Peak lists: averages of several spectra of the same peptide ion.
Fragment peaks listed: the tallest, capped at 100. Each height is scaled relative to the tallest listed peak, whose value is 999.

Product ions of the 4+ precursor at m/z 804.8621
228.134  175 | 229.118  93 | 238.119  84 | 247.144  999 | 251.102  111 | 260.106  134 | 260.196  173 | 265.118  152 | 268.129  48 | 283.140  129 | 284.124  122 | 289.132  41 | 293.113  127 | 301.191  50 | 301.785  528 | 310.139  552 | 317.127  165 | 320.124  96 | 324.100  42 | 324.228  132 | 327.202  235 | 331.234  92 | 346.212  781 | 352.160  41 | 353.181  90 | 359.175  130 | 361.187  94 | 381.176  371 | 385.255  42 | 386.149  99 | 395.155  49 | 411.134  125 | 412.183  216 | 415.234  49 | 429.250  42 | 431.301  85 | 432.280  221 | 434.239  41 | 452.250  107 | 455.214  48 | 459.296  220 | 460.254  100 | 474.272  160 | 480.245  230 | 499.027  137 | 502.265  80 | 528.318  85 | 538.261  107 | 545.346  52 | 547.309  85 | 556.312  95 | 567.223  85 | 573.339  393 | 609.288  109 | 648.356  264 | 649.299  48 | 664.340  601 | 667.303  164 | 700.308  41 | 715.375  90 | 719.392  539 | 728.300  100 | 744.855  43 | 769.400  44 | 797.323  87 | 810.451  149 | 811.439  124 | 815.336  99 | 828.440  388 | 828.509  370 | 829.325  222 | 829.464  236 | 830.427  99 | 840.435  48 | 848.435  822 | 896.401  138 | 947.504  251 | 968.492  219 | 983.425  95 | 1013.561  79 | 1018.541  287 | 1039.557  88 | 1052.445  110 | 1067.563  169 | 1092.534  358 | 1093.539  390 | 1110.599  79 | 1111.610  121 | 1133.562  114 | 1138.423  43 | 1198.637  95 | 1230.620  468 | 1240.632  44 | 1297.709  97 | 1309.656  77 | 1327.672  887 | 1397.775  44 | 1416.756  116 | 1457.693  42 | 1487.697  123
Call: FVINPGT(ph)PNAEC(cam)GVSYCPPDAVEATDTALK (likely, 75%) / FVINPGTPNAEC(cam)GVS(ph)YCPPDAVEATDTALK (long shot, 10%) / FVINPGTPNAEC(cam)GVSY(ph)CPPDAVEATDTALK (long shot, 5%)
Protein match: Fe/S biogenesis protein NfuA (nfuA, P63020)
Species: Escherichia coli
Annotation, taking the likeliest candidate:
| m/z | ion |
|---|---|
| 247.144 | b2 |
| 260.196 | y2 |
| 283.140 | PNA internal |
| 284.124 | PDA internal |
| 310.139 | PPD internal |
| 317.127 | C(cam)GV internal |
| 327.202 | VIN internal |
| 331.234 | y3 |
| 381.176 | PPDA internal |
| 412.183 | PNAE internal |
| 432.280 | y4 |
| 474.272 | b4 |
| 480.245 | PPDAV internal |
| 547.309 | y5 |
| 609.288 | PPDAVE internal |
| 648.356 | y6 |
| 664.340 | y13 2+ |
| 719.392 | y7 |
| 830.427 | y8-H2O |
| 848.435 | y8 |
| 947.504 | y9 |
| 1018.541 | y10 |
| 1133.562 | y11 |
| 1230.620 | y12 |
| 1309.656 | y13-H2O |
| 1327.672 | y13 |

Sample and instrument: The biological material was derived from Escherichia coli. The fragmentation method was HCD.